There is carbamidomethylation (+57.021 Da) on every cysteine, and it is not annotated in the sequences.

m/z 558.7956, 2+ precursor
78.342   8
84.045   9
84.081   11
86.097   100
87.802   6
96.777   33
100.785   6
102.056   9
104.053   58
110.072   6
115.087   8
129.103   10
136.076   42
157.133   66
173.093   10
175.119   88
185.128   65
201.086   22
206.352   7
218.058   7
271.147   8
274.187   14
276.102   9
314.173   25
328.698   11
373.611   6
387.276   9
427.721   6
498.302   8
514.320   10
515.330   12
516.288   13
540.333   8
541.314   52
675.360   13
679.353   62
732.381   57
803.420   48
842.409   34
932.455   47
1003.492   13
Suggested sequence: LAEAGCQIVR (confident, 99%)
Modified residues: only the fixed ones
Formula: C46H81N15O15S
Mass error: +0.8 ppm
Bond coverage: 9 of 9
Protein match: 4-hydroxy-3-methylbut-2-en-1-yl diphosphate synthase (flavodoxin) (ispG, P54482)
Stretches of unproven order: none
Marked peaks: 84.05 -> imm E-H2O, 86.10 -> imm L/I, 102.06 -> imm E, 157.13 -> a2, 173.09 -> internal-AE-CO, 175.12 -> y1, 185.13 -> b2, 201.09 -> internal-AE, 218.06 -> internal-GC, 274.19 -> y2, 314.17 -> b3, 387.28 -> y3, 498.30 -> y4-NH3, 515.33 -> y4, 675.36 -> y5, 732.38 -> y6, 803.42 -> y7, 932.46 -> y8, 1003.49 -> y9

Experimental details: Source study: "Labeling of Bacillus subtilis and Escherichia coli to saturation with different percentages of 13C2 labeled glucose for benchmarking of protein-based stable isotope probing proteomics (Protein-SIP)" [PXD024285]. Species listed for the study: Escherichia coli and Bacillus subtilis subsp. subtilis 6051-HGW. Recorded for this sample: strain: ATCC 6051; material: cells; medium: Bacillus minimal medium with glucose; treatment: glucose-2-13C labeling; dose: 0% 13C2 glucose (natural abundance). Digestion of the proteins employed trypsin. Data were collected with HCD fragmentation on Q Exactive Plus.